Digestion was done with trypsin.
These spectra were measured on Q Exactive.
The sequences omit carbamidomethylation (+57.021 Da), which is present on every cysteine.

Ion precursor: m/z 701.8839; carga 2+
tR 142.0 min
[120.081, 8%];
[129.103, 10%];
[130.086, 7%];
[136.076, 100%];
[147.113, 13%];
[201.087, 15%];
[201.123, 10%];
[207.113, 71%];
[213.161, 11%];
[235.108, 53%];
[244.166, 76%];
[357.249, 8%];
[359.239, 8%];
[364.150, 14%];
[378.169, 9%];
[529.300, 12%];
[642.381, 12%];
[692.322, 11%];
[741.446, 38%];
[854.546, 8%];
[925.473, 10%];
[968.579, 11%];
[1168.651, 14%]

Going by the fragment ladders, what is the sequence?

At charge 2+, a precursor m/z of 701.8839 gives a neutral mass of 1401.753 Da.

y-ion series, C-terminus onward, starting at 19.018 (water plus a proton):
y1 147.113: +128.095 = K
y2 244.166: +97.053 = P
y3 357.249: +113.083 = L/I
y5 529.300: +172.051 = tentatively D + G, order unknown
y6 642.381: +113.081 = L/I
y7 741.446: +99.065 = V
y8 854.546: +113.100 = L/I
y9 968.579: +114.033 = N
y11 1168.651: +200.072 = tentatively A + E, order unknown
End of the y ladder to MH+: 234.11 = tentatively A + Y, or F + S, or H + P, order unknown

b ions in order from the N-terminus, measured from a proton (1.007):
b2 235.108: +234.101 = tentatively A + Y, or F + S, or H + P, order unknown
b3 364.150: +129.042 = E

Between the cleavages of b 364.150 and y 968.579, by the precursor mass: 71.04 = A

Sequence with mass gaps: [234.101 Da]EANLVL[172.051 Da]LPK. Leu and Ile weigh the same, so both are written L.

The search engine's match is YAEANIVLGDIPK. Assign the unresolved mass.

234.101 Da is YA, whose residues add up to 234.100.
172.051 Da is GD, whose residues add up to 172.048.
Its calculated mass is 1401.750 Da, and the precursor gives 1401.753.

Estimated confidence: 99%
Peak annotations:
  136.076 immonium Y
  244.166 y2
  207.113 a2
  235.108 b2
  741.446 y7
  201.087 internal-AE
  364.150 b3
  1168.651 y11
  147.113 y1
  642.381 y6
  529.300 y5
  968.579 y9
  213.161 internal-IV
  129.103 y1-H2O
  854.546 y8
  357.249 y3
  130.086 y1-NH3